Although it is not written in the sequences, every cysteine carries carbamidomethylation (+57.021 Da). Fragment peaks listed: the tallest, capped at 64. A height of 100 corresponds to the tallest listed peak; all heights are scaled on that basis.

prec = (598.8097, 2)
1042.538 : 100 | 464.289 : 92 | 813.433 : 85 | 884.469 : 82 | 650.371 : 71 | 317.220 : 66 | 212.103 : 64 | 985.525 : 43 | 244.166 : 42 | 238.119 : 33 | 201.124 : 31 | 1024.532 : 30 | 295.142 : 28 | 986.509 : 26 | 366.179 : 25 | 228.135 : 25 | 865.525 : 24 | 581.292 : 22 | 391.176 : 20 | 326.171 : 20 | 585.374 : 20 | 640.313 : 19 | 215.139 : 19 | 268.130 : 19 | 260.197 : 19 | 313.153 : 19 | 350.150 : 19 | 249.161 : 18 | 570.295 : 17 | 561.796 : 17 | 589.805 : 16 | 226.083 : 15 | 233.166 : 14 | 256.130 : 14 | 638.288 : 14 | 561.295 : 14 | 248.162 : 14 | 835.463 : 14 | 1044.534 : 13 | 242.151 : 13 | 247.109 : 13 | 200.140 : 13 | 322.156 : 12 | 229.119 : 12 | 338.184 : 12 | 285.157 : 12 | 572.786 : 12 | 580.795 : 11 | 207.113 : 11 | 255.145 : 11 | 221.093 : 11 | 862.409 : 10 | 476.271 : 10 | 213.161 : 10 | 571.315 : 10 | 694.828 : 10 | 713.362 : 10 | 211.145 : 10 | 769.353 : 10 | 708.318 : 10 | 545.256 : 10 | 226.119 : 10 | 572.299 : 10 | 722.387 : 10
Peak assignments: y_2 +LK = 260.20; y_3 +G = 317.22; y_4 +F = 464.29; y_5 +W = 650.37; y_6 +Y = 813.43; y_7 +A = 884.47; y_8 +T = 985.53; y_9 +G = 1042.54; y_10++ +P = 570.30; b_3 +GPG = 212.10; b_4 +T = 313.15; y_9-H2O = 1024.53; y_10-H2O++ = 561.30; b_4-H2O = 295.14; b_5-H2O = 366.18; a_4 = 285.16; parent-H2O++ = 589.81; PGT-H2O internal = 238.12; PGT internal = 256.13; YW-CO internal = 322.16; YW internal = 350.15; WFG internal = 391.18; y_10-H2O++ M+1 = 561.80
Peptide: GPGTAYWFGLK
Assignment confidence: 0.99
Modified residues: none; Error: +1.9 ppm; Bond coverage: 9 of 10; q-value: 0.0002; Protein match: Protein dj-1beta-like isoform X1 (LOC113513136, A0ABM3MD54); Species: Galleria mellonella; Order taken from the database: L10-K11

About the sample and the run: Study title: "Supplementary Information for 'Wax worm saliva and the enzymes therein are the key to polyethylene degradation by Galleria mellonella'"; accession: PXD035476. Organism(s): Galleria mellonella. Proteins were digested with trypsin. Measurements were performed with Q Exactive HF as the instrument.